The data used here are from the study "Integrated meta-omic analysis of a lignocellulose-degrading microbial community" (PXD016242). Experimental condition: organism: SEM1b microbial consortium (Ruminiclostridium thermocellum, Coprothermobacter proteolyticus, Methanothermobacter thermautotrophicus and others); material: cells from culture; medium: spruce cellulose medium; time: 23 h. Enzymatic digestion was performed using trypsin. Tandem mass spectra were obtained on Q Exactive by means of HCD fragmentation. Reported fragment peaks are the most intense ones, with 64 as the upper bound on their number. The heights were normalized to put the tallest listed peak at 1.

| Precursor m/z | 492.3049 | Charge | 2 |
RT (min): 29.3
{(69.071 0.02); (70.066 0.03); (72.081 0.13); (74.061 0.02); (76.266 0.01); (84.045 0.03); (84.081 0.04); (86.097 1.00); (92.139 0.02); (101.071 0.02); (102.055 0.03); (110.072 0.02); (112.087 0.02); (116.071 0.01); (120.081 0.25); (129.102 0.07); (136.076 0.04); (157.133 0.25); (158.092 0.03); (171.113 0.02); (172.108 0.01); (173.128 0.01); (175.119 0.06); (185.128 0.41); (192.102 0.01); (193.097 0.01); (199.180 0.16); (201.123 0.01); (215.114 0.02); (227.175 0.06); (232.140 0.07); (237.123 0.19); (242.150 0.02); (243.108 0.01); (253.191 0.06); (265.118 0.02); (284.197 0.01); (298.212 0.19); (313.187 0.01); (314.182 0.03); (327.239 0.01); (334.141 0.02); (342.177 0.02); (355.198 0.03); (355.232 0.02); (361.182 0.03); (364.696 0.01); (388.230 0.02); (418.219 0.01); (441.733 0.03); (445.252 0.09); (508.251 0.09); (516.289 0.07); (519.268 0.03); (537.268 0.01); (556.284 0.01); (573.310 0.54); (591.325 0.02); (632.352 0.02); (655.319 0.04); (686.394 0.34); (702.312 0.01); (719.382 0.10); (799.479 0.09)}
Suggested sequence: ALIIGAGGVGR (high, 99%)
PTMs: none | Monoisotopic mass: 982.5924 Da | Bond coverage: 8 of 10 | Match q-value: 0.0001 | Protein match: Saccharopine dehydrogenase (Cst_c17970, L7VPQ1) | Precursor neutral mass: 982.595 Da | Order not fixed by the main ion series: A1-L2, G8-V9
Annotation: 86.097 = Imm-L/I, 573.310 = y7, 185.128 = b2, 686.394 = y8, 157.133 = a2, 298.212 = b3, 199.180 = int(LI-CO), 72.081 = Imm-V, 799.479 = y9, 445.252 = y5, 232.140 = y2, 516.289 = y6, 227.175 = int(LI), 175.119 = y1, 158.092 = y1-NH3, 314.182 = y3-NH3, 388.230 = y4, 215.114 = y2-NH3, 171.113 = int(IG), 112.087 = Imm-R-NH3, 242.150 = int(IGA), 355.232 = int(IIGA), 284.197 = int(IIG), 243.108 = int(GAGG), 556.284 = y7-NH3
Another precursor seems to contribute: TYSITGWR/2 at m/z 492.25, with 265.118 = b2, 418.219 = y3, 519.268 = y4, 632.352 = y5, 719.382 = y6